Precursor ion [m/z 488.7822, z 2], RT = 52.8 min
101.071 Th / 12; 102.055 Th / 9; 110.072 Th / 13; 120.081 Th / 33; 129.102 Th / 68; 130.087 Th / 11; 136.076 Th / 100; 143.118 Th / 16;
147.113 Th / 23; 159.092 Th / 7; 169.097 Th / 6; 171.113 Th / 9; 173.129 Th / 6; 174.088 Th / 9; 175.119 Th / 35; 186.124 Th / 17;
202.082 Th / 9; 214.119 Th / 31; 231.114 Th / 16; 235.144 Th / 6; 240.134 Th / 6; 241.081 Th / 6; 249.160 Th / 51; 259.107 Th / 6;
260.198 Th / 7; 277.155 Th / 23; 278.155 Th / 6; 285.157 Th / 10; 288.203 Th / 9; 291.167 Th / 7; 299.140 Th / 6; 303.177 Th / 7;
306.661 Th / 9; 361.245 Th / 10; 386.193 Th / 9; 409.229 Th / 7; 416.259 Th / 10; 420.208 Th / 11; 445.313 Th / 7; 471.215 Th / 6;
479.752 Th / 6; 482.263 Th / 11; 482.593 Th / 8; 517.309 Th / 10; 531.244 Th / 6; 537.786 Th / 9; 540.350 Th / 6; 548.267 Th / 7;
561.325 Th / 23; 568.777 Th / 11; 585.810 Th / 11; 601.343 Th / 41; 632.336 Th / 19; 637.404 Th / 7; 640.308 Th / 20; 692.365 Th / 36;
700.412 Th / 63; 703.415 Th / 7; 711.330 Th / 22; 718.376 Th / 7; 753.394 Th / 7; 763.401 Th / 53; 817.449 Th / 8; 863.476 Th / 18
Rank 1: IYVGQLQR
Conf.: very high
Other candidates: -
Chemical formula: C44H73N13O12; Calculated mass: 975.5502 Da; Matched intensity: 35%; Cleavages seen: 6 of 7; Protein: Sin3 histone deacetylase corepressor complex component SDS3 (Suds3, Q8BR65); Protein's organism: Mus musculus; Measured neutral mass: 975.550 Da; Order taken from the database: G4-Q5
Labelled peaks: 101.071 = imm. Q, 136.076 = imm. Y, 175.119 = y1, 249.160 = a2, 277.155 = b2, 285.157 = int(VGQ), 303.177 = y2, 416.259 = y3, 601.343 = y5, 700.412 = y6, 863.476 = y7

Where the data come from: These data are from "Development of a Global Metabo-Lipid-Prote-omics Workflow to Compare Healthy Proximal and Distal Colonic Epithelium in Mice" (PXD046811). Sample from Mus musculus. Sample conditions: genotype: wild type; health: healthy. The protein sample was treated with trypsin for digestion. For these measurements the instrument was Q Exactive HF-X and fragmentation was done by HCD.